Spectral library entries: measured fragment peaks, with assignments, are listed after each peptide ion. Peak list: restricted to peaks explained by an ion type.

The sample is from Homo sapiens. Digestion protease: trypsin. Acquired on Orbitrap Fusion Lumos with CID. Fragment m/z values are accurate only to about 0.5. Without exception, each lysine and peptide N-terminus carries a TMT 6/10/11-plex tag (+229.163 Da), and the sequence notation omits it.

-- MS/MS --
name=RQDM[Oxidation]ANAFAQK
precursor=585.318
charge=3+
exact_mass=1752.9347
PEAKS
m/z 315.20 I 82 <b3^2>
m/z 376.18 I 31 <y1>
m/z 504.14 I 36 <y2>
m/z 514.17 I 55 <b2>
m/z 516.69 I 34 <b7^2>
m/z 558.23 I 100 <y3-17>
m/z 575.19 I 58 <y3>
m/z 625.69 I 29 <b9^2>
m/z 722.29 I 23 <y4>
Certainty: 99%